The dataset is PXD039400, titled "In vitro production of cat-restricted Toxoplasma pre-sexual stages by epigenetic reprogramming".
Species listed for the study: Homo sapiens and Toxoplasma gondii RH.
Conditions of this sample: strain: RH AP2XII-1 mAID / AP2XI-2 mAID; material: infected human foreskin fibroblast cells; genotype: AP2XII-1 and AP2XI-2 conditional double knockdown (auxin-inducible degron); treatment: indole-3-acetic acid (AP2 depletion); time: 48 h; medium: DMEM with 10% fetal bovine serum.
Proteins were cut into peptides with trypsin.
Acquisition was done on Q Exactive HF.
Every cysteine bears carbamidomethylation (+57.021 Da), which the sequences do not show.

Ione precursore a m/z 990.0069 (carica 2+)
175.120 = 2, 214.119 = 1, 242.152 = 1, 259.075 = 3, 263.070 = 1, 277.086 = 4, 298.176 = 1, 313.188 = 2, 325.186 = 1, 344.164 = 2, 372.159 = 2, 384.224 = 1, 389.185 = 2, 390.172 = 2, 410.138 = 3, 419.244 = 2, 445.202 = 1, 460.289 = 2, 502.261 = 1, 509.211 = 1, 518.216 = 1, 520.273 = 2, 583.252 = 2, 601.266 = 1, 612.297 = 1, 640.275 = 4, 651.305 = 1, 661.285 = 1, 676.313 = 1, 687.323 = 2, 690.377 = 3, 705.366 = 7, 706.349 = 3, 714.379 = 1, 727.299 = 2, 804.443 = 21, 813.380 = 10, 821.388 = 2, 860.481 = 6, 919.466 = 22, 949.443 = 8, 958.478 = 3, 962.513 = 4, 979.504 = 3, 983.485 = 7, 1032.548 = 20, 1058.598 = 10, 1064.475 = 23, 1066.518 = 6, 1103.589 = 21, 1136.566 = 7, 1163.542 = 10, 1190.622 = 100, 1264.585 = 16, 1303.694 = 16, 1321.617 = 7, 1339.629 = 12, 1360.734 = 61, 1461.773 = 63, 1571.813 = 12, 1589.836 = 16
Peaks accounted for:
175.120,y1
242.152,IQ internal
259.075,b2-18
277.086,b2
372.159,b3-18
389.185,M[Oxidation]IQ internal
390.172,b3
460.289,y4
601.266,b5-18
612.297,b6-64
705.366,y6
804.443,y7
919.466,y8
1032.548,y9
1103.589,y10
1190.622,y11
1303.694,y12
1360.734,y13
1461.773,y14
1571.813,y15-18
1589.836,y15
Candidates, best first: {"EM[Oxidation]IQTGISAIDVMNSVVR": "99%"}
PTMs: oxidation on M2
Chemical formula: C82H143N23O29S2
Precursor error: +6.5 ppm
Intensity explained: 68%
Bond coverage: 13 of 17
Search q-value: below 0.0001
Protein match: Vacuolar proton pump subunit B (BN1205_070070, B9PQR4)
Measured neutral mass: 1977.999 Da
Residues the ladder does not order: E1-M2, M13-N14, S15-V17